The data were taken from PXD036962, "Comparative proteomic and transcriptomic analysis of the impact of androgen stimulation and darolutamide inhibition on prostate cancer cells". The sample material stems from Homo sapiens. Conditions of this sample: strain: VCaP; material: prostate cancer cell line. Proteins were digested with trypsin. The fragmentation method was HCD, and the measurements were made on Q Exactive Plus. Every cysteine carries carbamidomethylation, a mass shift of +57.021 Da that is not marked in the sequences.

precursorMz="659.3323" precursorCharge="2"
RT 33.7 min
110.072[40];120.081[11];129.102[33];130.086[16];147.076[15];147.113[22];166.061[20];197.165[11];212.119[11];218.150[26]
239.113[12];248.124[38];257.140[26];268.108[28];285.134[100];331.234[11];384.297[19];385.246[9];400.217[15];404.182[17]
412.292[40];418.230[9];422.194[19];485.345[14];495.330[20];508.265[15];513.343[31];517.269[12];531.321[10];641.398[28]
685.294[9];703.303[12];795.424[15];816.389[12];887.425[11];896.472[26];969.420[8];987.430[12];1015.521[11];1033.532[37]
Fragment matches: immonium H (110.072), immonium F (120.081), y1-H2O (129.102), y1-NH3 (130.086), y1 (147.113), y2 (218.150), int(HT) (239.113), a2 (257.140), b2 (285.134), y3 (331.234), b3-H2O (404.182), b3 (422.194), y9-H2O(2+) (508.265), y9(2+) (517.269), y7 (795.424), y8 (896.472), b8-H2O (969.420), b8 (987.430), y9-H2O (1015.521), y9 (1033.532)
Putative peptide: FHHTFSTEIAK
Confidence in the match: 99%
Competing matches: none close
Modified residues: none
Chemical formula: C61H88N16O17
Precursor error: -1.0 ppm
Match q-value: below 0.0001
Protein: Protein disulfide-isomerase A4 (PDIA4, P13667)
Precursor neutral mass: 1316.650 Da